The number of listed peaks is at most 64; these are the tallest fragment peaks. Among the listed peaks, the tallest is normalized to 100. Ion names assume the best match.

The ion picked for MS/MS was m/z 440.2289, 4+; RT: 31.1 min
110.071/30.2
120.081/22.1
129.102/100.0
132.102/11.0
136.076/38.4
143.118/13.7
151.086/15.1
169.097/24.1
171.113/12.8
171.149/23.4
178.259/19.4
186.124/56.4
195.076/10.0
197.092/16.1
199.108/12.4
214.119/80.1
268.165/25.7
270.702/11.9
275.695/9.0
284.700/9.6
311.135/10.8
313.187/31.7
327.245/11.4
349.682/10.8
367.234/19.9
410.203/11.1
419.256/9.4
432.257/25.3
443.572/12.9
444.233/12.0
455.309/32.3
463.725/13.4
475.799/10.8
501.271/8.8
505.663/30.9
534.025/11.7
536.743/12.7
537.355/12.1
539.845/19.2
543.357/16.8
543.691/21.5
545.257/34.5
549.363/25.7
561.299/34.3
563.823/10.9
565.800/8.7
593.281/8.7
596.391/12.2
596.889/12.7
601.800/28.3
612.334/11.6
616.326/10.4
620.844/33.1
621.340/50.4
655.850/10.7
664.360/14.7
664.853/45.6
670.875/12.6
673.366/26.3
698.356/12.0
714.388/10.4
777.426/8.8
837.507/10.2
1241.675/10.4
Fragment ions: Imm-H at 110.071 | Imm-Y at 136.076 | y3-H2O(2+) at 151.086 | b3-H2O at 311.135 | y6(2+) at 349.682 | b4-H2O at 410.203 | y4 at 432.257 | y11(3+) at 444.233 | y8(2+) at 463.725 | y9-NH3(2+) at 536.743 | y9(2+) at 545.257 | y5 at 561.299 | y10-NH3(2+) at 593.281 | y10(2+) at 601.800 | y6 at 698.356
Best match: QEAVKLYNNHEIRSG
Assignment confidence: very high, 99%
PTMs: none; Chemical formula: C75H120N24O25; Monoisotopic mass: 1756.8856 Da; Bonds covered: 7 of 14; Protein match: Heterogeneous nuclear ribonucleoprotein Q (SYNCRIP, O60506); Protein's organism: Homo sapiens; Neutral mass: 1756.886 Da

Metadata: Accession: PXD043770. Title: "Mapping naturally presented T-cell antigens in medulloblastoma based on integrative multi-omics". The analysed material came from Homo sapiens. The sample: material: brain tumor tissue; clinical group: medulloblastoma; extract: HLA class II immunoprecipitation (Tü39 and L243). No digest: the peptides were measured without adding a protease. MS instrument: Orbitrap Fusion Lumos | fragmentation: HCD.